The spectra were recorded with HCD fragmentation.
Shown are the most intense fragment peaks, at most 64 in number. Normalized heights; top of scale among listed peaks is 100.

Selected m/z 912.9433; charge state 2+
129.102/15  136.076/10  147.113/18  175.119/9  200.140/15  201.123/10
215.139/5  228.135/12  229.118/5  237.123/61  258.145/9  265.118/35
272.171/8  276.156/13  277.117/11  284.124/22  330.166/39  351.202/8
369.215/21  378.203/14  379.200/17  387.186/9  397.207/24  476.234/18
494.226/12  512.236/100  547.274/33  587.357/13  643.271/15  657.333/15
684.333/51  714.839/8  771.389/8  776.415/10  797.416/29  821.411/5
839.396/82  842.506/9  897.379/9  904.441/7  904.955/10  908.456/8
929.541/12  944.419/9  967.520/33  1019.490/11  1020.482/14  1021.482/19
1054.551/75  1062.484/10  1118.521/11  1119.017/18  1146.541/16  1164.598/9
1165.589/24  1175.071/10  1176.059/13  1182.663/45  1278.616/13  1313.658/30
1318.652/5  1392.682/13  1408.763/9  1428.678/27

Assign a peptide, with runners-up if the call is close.
- (pyro)-QATLDMQSGIIHAAEEK: confident, 99%

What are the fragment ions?
147.113 -> y1 | 276.156 -> y2 | 476.234 -> y4 | 547.274 -> y5 | 684.333 -> y6 | 797.416 -> y7 | 967.520 -> y9 | 1054.551 -> y10 | 1313.658 -> y12 | 657.333 -> y12++ | 1428.678 -> y13 | 714.839 -> y13++ | 771.389 -> y14++ | 284.124 -> b3 | 397.207 -> b4 | 512.236 -> b5 | 643.271 -> b6 | 1278.616 -> b12 | 129.102 -> y1-H2O | 258.145 -> y2-H2O | 387.186 -> y3-H2O | 1164.598 -> y11-H2O | 1165.589 -> y11-NH3 | 379.200 -> b4-H2O | 494.226 -> b5-H2O | 897.379 -> b9-H2O | 369.215 -> a4 | 904.441 -> precursor-NH3++ | 201.123 -> LD-CO internal | 215.139 -> TL internal | 229.118 -> LD internal | 330.166 -> TLD internal

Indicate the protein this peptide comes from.
26S proteasome non-ATPase regulatory subunit 11 (PSMD11, O00231), residues 207 to 223.

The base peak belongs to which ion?
The ion b5 accounts for m/z 512.236: the first 5 residues (QATLD), charge 1+.